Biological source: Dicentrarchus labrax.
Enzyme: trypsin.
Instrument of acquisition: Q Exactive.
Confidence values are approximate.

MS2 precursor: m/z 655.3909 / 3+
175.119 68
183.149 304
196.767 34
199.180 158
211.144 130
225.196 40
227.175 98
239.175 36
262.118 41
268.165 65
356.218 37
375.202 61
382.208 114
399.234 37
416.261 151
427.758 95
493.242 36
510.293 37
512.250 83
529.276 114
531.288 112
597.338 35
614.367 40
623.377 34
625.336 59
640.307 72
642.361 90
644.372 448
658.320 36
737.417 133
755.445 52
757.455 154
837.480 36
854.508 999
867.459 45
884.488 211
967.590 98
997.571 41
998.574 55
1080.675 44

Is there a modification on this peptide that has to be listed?
No, nothing to report.

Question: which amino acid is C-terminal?
Arginine, i.e. R.

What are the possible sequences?
ILEPGLNFLIPILDQIR - almost certain, 99%

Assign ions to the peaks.
y1: 175.12
y3: 416.26
y4: 531.29
y5: 644.37
y6: 757.46
y7: 854.51
y7^2+: 427.76
y8: 967.59
y9: 1080.68
b2: 227.18
b3: 356.22
b5: 510.29
b6: 623.38
b7: 737.42
b8: 884.49
b9: 997.57
y3-17: 399.23
y7-17: 837.48
b8-17: 867.46
a2: 199.18
int. IP-28: 183.15
int. IP: 211.14
int. NF: 262.12
int. PGL: 268.17
int. LNF: 375.20
int. PGLN: 382.21
int. PGLNF: 529.28
int. PGLNFL: 642.36